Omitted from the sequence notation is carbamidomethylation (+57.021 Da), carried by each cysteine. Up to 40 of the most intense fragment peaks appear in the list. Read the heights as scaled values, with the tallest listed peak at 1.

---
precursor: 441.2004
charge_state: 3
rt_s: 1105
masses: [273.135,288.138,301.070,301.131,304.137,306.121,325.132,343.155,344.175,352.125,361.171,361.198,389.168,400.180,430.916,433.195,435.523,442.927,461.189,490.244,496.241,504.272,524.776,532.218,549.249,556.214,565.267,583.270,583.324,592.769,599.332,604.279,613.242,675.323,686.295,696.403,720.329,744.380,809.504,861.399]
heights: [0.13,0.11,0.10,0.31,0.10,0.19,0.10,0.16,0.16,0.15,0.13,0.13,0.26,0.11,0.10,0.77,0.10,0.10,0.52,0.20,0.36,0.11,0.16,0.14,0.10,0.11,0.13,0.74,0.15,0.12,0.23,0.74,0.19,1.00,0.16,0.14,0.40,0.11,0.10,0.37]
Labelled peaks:
361.198  y2
490.244  y3
604.279  y4
675.323  y5
861.399  y6
592.769  y9²⁺
461.189  b4
344.175  y2-NH3
306.121  b3-H2O
433.195  a4
435.523  precursor-NH3³⁺
Peptide candidates:
1. HDAHWANEWR, confident, 99%
Modifications: none
Formula: C59H76N20O16
Theoretical neutral mass: 1320.5748 Da
Share of listed intensity explained: 45%
Cleavages seen: 6 of 9
Precursor neutral mass: 1320.579 Da
Order not fixed by the main ion series: D2-H4, W9-R10

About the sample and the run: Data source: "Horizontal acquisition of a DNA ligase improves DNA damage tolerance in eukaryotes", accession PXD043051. Sample organism: Adineta vaga. Recorded for this sample: material: whole animal soluble protein extract. Protease: trypsin. Measured on timsTOF Pro.